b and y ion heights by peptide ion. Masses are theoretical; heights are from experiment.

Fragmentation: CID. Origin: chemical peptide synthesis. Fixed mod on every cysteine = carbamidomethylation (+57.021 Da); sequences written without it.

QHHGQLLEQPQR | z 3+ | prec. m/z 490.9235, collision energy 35
152.0924 1 [y2++]
175.1190 11 [y1]
200.6188 11 [y3++]
202.0955 1 [b3++]
264.6481 3 [y4++]
266.1248 1 [b2]
294.6355 2 [b5++]
303.1775 3 [y2]
329.1694 14 [y5++]
351.1775 18 [b6++]
385.7114 39 [y6++]
400.2303 100 [y3]
403.1837 2 [b3]
407.7196 76 [b7++]
442.2534 7 [y7++]
460.2051 2 [b4]
472.2408 75 [b8++]
506.2827 1 [y8++]
528.2889 82 [y4]
534.7935 3 [y9++]
536.2701 48 [b9++]
584.7965 1 [b10++]
588.2637 3 [b5]
603.3229 10 [y10++]
648.8258 3 [b11++]
657.3315 88 [y5]
671.8524 3 [y11++]
701.3478 6 [b6]
770.4155 17 [y6]
814.4318 3 [b7]
883.4996 3 [y7]
943.4744 2 [b8]
1011.5582 1 [y8]
1068.5796 1 [y9]
1071.5330 1 [b9]

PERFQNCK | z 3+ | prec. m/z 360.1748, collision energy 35
147.1128 2 [y1]
154.0754 1 [y2++]
192.1055 2 [b3++]
211.0968 1 [y3++]
227.1026 3 [b2]
265.6397 1 [b4++]
275.1261 1 [y4++]
307.1435 3 [y2]
329.6690 13 [b5++]
348.6603 9 [y5++]
383.2037 3 [b3]
386.6905 3 [b6++]
421.1864 7 [y3]
426.7109 19 [y6++]
466.7058 6 [b7++]
491.2322 100 [y7++]
530.2722 1 [b4]
549.2449 1 [y4]
658.3307 2 [b5]
696.3134 1 [y5]
772.3737 2 [b6]

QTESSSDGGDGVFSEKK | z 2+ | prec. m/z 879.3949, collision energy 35
275.2078 8 [y2]
359.1561 3 [b3]
404.2504 2 [y3]
446.1881 3 [b4]
455.2375 1 [y8++]
491.2824 14 [y4]
512.2589 4 [y10++]
533.2202 3 [b5]
569.7724 1 [y11++]
613.2884 3 [y12++]
620.2522 4 [b6]
638.3508 24 [y5]
656.8044 7 [y13++]
700.3204 24 [y14++]
735.2792 20 [b7]
737.4192 3 [y6]
764.8417 17 [y15++]
792.3006 2 [b8]
794.4407 93 [y7]
806.3421 13 [b16++]
815.3655 21 [y16++]
849.3221 7 [b9]
909.4677 6 [y8]
964.3490 21 [b10]
966.4891 7 [y9]
1021.3705 1 [b11]
1023.5106 100 [y10]
1120.4388 6 [b12]
1138.5375 13 [y11]
1225.5696 16 [y12]
1267.5073 3 [b13]
1312.6016 9 [y13]
1399.6335 12 [y14]
1483.5819 5 [b15]
1528.6761 5 [y15]
1611.6769 2 [b16]
1629.7239 1 [y16]